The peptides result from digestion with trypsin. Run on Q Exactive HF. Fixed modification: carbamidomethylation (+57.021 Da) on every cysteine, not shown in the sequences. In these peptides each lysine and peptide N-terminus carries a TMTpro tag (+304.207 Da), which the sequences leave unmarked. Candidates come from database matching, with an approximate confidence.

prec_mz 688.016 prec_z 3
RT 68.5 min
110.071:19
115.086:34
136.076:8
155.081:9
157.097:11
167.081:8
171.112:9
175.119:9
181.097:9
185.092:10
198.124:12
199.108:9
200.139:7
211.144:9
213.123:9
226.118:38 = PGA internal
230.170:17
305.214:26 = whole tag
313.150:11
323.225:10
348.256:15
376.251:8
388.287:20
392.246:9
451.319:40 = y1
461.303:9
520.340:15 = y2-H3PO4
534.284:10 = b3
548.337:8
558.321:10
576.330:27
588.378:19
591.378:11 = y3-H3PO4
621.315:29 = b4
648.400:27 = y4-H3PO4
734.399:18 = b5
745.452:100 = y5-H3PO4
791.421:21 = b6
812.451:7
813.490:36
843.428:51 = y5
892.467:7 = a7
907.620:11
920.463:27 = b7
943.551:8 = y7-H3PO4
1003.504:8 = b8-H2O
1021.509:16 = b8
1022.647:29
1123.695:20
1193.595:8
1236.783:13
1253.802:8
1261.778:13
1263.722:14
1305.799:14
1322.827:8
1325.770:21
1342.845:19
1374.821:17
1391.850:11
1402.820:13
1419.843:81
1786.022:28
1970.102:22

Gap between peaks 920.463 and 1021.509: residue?
The gap amounts to 101.046; the matching residue is threonine (T) at residue mass 101.048.

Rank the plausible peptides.
* GGDSIGETPTPGAS(ph)K	confident